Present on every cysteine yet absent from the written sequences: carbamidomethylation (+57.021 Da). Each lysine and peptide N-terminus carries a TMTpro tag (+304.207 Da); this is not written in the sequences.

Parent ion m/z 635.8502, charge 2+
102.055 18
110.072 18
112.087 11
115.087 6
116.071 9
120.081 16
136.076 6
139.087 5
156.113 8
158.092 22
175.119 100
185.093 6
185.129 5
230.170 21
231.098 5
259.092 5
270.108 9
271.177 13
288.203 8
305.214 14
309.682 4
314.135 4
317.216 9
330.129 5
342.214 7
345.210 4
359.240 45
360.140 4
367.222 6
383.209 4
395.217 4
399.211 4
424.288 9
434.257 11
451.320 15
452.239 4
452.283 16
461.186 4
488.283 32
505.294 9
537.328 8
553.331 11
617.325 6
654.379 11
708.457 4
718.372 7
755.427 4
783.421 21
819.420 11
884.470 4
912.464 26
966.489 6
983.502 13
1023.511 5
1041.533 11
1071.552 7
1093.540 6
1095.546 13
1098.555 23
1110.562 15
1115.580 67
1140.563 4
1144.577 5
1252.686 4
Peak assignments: 175.119 y1 +R, 288.203 y2 +L, 359.240 y3 +A, 488.283 y4 +E, 617.325 y5 +E, 718.372 y6 +T, 819.420 y7 +T, 452.283 b1 +F, 553.331 b2 +T, 654.379 b3 +T, 783.421 b4 +E, 912.464 b5 +E, 983.502 b6 +A, 158.092 y1-17, 271.177 y2-17, 342.214 y3-17, 424.288 a1, 755.427 a4, 884.470 a5, 185.129 internal AL, 231.098 internal TE, 259.092 internal EE, 330.129 internal EEA, 360.140 internal TEE, 461.186 internal TTEE, 102.055 Imm-E, 112.087 Imm-R-17, 120.081 Imm-F, 305.214 intact tag
Peptide candidates: {"FTTEEALR": "99%"}
Modified residues: only the fixed ones
Calculated mass: 1269.6890 Da
Precursor mass error: -2.4 ppm
Matched intensity: 57%
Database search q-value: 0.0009
Organism: Homo sapiens
Neutral mass: 1269.686 Da
Order taken from the database: none

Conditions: Sample: Homo sapiens. Sample details: strain: HepaRG. Peptides were generated by digestion with trypsin.